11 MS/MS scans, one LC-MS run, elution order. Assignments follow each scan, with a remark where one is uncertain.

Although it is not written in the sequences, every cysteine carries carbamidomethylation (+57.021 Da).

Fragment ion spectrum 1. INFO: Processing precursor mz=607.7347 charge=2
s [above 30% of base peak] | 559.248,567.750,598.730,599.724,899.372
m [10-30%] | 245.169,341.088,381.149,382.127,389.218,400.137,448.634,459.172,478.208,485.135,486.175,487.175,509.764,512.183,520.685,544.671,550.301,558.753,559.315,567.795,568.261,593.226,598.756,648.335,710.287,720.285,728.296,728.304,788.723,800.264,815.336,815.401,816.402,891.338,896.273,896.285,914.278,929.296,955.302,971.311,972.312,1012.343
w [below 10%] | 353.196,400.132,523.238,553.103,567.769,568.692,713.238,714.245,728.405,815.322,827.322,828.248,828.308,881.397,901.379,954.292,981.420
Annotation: 598.730: precursor-H2O++; 972.312: b7 iso1; 971.311: b7; 400.137: b2; 487.175: b3; 459.172: a3; 815.336: y7; 382.127: b2-H2O; 914.278: b6; 448.634: b6-H2O++; 558.753: precursor-H3PO4++; 710.287: y6-H2O; 728.304: y6; 896.273: b6-H2O; 954.292: b7-NH3
Shortlist:
1. Y[Phospho]RSPY[Phospho]SGPK (confident)
Bond coverage: 4 of 8 | Source protein: RNA-binding protein 39 (RBM39, Q14498)

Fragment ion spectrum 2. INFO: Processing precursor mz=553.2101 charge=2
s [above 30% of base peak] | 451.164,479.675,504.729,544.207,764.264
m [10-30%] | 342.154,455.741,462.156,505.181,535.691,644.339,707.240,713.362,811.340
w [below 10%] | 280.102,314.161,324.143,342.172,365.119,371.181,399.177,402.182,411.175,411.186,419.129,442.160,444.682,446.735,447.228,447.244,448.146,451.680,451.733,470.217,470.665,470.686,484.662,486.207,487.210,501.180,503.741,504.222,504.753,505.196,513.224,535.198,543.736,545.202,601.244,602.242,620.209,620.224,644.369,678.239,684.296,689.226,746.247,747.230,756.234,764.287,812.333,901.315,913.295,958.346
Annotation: 451.164: y7++; 764.264: y6; 544.207: precursor-H2O++; 479.675: y8++; 707.240: y5; 342.154: b3; 505.181: y3; 620.209: y4; 746.247: y6-H2O; 399.177: b4; 958.346: y8; 901.315: y7; 470.665: y8-H2O++; 442.160: y7-H2O++; 747.230: y6-NH3; 371.181: a4; 504.222: precursor-H3PO4++; 314.161: a3; 486.207: b5; 601.244: b6; 324.143: b3-H2O; 689.226: y5-H2O; 913.295: b8-H2O
Shortlist:
1. FGHGSDY[Phospho]SR (confident)
Bond coverage: 6 of 8 | Source protein: SAFB-like transcription modulator (SLTM, Q9NWH9)

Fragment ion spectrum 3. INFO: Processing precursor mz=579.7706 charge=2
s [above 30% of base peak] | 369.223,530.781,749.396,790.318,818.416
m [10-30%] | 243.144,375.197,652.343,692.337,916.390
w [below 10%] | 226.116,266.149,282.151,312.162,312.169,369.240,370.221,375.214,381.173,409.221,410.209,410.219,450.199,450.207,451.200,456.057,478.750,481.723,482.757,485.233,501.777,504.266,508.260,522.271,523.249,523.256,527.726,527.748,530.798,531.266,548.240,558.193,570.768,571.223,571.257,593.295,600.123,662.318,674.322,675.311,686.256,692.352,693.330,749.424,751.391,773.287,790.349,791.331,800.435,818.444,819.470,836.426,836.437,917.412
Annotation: 369.223: y3; 749.396: y7; 790.318: b7; 818.416: y8-H3PO4; 530.781: precursor-H3PO4++; 692.337: b7-H3PO4; 375.197: y7++; 916.390: y8; 243.144: b2; 652.343: y6; 571.257: precursor-NH3++; 312.169: b3-H3PO4; 773.287: b7-NH3; 381.173: internal PPAD; 409.221: b4-H3PO4; 226.116: b2-NH3; 266.149: internal PPA; 570.768: precursor-H2O++
Shortlist:
1. NKS[Phospho]PPADPPR (probable)
Bond coverage: 4 of 9 | Source protein: Mitotic checkpoint serine/threonine-protein kinase BUB1 beta (BUB1B, O60566)

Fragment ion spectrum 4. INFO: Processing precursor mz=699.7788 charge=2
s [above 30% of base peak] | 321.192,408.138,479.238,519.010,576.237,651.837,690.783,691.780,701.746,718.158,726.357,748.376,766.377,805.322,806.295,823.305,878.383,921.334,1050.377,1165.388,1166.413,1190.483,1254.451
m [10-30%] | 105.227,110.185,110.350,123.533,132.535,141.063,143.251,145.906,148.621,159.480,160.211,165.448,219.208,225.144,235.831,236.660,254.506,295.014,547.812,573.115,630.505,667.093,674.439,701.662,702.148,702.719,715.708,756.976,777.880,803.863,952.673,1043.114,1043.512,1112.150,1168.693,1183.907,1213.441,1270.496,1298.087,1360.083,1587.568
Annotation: 321.192: a3; 1165.388: b9; 576.237: y4; 690.783: precursor-H2O++; 921.334: y7; 823.305: b7; 806.295: y6; 1050.377: y8; 408.138: internal YED; 1213.441: y9
Shortlist:
1. KGYEDDDY[Phospho]VSK (confident)
Bond coverage: 6 of 10 | Source protein: Cyclin-H (CCNH, P51946)

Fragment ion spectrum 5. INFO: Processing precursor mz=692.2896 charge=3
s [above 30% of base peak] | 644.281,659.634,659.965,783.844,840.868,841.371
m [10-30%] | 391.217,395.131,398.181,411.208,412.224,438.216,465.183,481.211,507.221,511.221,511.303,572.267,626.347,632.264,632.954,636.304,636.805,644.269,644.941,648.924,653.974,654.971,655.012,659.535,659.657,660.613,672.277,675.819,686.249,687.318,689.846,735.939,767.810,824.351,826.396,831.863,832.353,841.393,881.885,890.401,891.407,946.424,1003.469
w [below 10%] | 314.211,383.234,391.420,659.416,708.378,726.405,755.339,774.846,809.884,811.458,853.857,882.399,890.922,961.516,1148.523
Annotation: 659.965: precursor-H3PO4+++ iso1; 659.634: precursor-H3PO4+++; 841.371: y15++ iso1; 783.844: y14++; 840.868: y15++; 881.885: y16-NH3++; 890.401: y16++; 481.211: internal TNQH; 832.353: y15-NH3++; 831.863: y15-H2O++; 395.131: b3; 511.303: y4; 708.378: y6-H2O; 774.846: y14-H2O++; 755.339: y13++; 383.234: y3; 1148.523: y9-NH3
Shortlist:
1. S[Phospho]QVNGEAGSYEM[Oxidation]TNQHVK (probable)
Bond coverage: 6 of 17 | Source protein: CTD small phosphatase-like protein 2 (CTDSPL2, Q05D32)

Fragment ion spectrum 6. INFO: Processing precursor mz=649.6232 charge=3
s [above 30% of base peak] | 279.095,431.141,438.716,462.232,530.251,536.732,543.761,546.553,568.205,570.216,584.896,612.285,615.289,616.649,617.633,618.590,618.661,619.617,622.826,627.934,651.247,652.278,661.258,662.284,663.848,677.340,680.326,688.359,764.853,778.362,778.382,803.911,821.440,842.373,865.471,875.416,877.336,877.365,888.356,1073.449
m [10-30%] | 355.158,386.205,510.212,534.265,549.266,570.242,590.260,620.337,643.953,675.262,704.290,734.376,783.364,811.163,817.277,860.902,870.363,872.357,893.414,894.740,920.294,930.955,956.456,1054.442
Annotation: 530.251: y11++; 888.356: b8; 778.362: y8; 615.289: b13-H3PO4++; 536.732: b10++; 875.416: y9; 462.232: y4; 1054.442: b10-H2O; 704.290: b6; 549.266: y5; 643.953: precursor-NH3+++; 870.363: b8-H2O
Shortlist:
1. RAS[Phospho]PPDPSPSPSAASASER (possible)
2. RASPPDPS[Phospho]PSPSAASASER (unlikely)
The fragments leave the site open.
Source protein: Little elongation complex subunit 1 (ICE1, Q9Y2F5)

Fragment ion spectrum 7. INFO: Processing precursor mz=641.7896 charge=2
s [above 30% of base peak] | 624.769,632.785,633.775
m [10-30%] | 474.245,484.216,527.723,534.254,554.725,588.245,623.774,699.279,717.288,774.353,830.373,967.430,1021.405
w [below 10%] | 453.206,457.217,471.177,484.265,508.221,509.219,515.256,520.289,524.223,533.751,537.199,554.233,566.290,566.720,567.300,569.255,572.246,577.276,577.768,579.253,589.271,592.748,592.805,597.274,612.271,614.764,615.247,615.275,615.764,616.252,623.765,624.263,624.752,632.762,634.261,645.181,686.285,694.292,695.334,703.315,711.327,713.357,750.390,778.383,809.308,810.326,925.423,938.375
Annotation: 632.785: precursor-H2O++; 588.245: y4; 967.430: y7; 830.373: y6; 1021.405: b8-H2O; 484.216: y7++; 699.279: y5-H2O; 717.288: y5; 566.290: b5; 453.206: b4; 533.751: y8++; 778.383: b7-H2O; 695.334: b6; 577.276: y9++; 592.805: precursor-H3PO4++
Shortlist:
1. ESVHLETY[Phospho]PK (confident)
Bond coverage: 6 of 9 | Source protein: Paired amphipathic helix protein Sin3a (SIN3A, Q96ST3)

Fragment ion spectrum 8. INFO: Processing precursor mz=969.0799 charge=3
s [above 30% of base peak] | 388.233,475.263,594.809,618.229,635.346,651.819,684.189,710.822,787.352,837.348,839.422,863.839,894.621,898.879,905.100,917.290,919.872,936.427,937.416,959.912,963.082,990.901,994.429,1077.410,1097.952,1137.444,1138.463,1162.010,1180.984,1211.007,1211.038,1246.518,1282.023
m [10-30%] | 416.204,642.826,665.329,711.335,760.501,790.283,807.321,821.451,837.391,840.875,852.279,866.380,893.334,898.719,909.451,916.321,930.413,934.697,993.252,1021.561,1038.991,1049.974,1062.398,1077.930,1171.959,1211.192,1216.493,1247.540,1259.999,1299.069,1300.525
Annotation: 1077.410: b21-H2O++; 936.427: precursor-H3PO4+++; 839.422: b8; 1211.007: y23++; 475.263: y4; 1246.518: y24++; 963.082: precursor-H2O+++; 1162.010: y23-H3PO4++; 1282.023: y25++; 863.839: y17++; 388.233: y3; 1097.952: y21++; 710.822: b14-H2O++; 994.429: b20-NH3++; 711.335: b7; 1077.930: b21-NH3++; 1171.959: b23-NH3++; 1300.525: b26-NH3++
Shortlist:
1. VNEAAPEKPQDDSGTAGGIS[Phospho]S[Phospho]TSASVNR (unlikely)
2. VNEAAPEKPQDDS[Phospho]GTAGGISS[Phospho]TSASVNR (unlikely)
3. VNEAAPEKPQDDSGTAGGIS[Phospho]ST[Phospho]SASVNR (unlikely)
4. VNEAAPEKPQDDSGTAGGIS[Phospho]STS[Phospho]ASVNR (unlikely)
The fragments leave the site open.

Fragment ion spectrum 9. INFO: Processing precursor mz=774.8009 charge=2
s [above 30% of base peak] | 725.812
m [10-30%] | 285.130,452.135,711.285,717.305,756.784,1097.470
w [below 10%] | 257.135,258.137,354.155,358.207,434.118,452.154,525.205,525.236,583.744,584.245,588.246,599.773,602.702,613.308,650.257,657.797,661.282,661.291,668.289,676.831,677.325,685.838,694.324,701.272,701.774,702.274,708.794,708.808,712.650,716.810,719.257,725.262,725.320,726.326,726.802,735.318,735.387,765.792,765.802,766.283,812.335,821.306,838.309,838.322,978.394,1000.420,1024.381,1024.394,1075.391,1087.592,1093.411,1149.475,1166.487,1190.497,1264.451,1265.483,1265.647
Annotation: 725.812: precursor-H3PO4++; 452.135: b3; 285.130: b2; 1097.470: y9; 711.285: y5; 765.792: precursor-H2O++; 525.205: y4; 812.335: y6; 1166.487: y10-H3PO4; 1093.411: b9-H3PO4; 719.257: b6-H2O; 766.283: precursor-NH3++; 613.308: y5-H3PO4; 358.207: y3; 702.274: y11++ iso2; 701.774: y11++ iso1; 1000.420: y8; 354.155: b3-H3PO4; 434.118: b3-H2O; 584.245: y10-H3PO4++ iso1; 257.135: a2; 1024.394: b8; 1264.451: y10; 701.272: y11++; 583.744: y10-H3PO4++; 838.309: b7
Shortlist:
1. FHS[Phospho]PSTTWS[Phospho]PNK (confident)
Bond coverage: 8 of 11 | Source protein: Protein SCAF11 (SCAF11, Q99590)

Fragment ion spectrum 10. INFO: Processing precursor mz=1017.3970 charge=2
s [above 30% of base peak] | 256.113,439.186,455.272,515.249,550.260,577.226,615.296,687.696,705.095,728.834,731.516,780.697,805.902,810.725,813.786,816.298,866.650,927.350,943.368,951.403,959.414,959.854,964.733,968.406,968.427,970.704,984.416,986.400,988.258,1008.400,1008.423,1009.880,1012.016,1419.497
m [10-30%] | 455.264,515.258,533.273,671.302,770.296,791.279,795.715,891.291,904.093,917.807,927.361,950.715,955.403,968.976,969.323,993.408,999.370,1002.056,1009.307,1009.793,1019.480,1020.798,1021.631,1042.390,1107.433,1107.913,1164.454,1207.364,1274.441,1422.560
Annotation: 1008.400: precursor-H2O++; 968.406: precursor-H3PO4++; 615.296: b5; 1419.497: y12; 927.361: y8; 455.264: b4; 515.258: y4; 1042.390: y9; 671.302: y6-H3PO4; 1164.454: b10; 1107.433: b9
Shortlist:
1. LNQVCFDDDGTSS[Phospho]PQDR (likely)
2. LNQVCFDDDGTS[Phospho]SPQDR (unlikely)
The fragments leave the site open.
Source protein: Nuclear pore complex protein Nup93 (NUP93, Q8N1F7)

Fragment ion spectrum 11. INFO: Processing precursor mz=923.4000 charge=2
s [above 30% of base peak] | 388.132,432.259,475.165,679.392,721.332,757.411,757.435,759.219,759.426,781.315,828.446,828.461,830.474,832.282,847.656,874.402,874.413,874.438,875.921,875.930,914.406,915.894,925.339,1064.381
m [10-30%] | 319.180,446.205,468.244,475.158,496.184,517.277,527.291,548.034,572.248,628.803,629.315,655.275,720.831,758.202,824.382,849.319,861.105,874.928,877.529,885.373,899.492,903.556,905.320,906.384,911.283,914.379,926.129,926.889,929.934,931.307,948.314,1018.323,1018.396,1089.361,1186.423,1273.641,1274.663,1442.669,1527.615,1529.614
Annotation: 828.461: y8; 874.402: precursor-H3PO4++; 432.259: y4; 721.332: y13++ iso1; 388.132: b4-H2O; 757.411: y7; 475.158: b5-H3PO4; 446.205: internal PNYA; 1186.423: b11; 720.831: y13++; 1018.323: b9; 914.379: precursor-H2O++; 1089.361: b10; 899.492: y9; 849.319: b8-H3PO4; 1273.641: y12; 1527.615: b14
Shortlist:
1. TSCGS[Phospho]PNYAAPEVISGR (possible)
2. TS[Phospho]CGSPNYAAPEVISGR (unlikely)
3. T[Phospho]SCGSPNYAAPEVISGR (unlikely)
The fragments leave the site open.

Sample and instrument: Sampled organism(s): Homo sapiens. The sample: strain: HEK293T; material: cell lysate; extract: TiO2 phosphopeptide enrichment. Proteins were subjected to digestion with trypsin.